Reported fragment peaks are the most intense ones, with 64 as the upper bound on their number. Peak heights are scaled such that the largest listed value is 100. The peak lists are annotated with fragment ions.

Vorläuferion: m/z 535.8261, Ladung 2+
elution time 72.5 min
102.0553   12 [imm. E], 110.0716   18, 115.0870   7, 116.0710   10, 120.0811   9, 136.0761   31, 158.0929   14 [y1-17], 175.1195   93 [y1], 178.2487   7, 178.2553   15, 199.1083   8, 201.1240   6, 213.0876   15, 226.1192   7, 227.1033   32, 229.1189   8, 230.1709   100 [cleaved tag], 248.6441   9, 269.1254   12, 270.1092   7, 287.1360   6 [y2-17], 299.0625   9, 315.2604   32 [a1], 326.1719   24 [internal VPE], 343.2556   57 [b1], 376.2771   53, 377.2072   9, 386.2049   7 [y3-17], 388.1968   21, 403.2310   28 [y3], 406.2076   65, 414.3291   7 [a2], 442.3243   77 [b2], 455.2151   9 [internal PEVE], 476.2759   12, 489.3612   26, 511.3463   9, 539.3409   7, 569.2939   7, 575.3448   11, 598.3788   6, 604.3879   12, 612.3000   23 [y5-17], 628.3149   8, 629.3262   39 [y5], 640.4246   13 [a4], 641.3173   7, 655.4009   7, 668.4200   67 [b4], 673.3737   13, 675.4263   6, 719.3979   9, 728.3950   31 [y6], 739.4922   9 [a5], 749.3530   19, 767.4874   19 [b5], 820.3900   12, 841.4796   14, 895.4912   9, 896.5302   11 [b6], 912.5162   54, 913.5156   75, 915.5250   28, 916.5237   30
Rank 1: [TMT6plex]-IVPEVER 0.95
Monoisotopic mass: 1069.6334 Da
Error: +3.9 ppm
Explained intensity: 48%
Order not fixed by the main ion series: P3-E4

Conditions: This one is from Desulfitobacterium hafniense DCB-2. Conditions of this sample: strain: DCB-2; material: cells; extract: OFF-Gel peptide fraction; fraction: 01. Protein digestion was performed with trypsin. The measurements used Orbitrap Fusion Lumos as the mass spectrometer and HCD for fragmentation.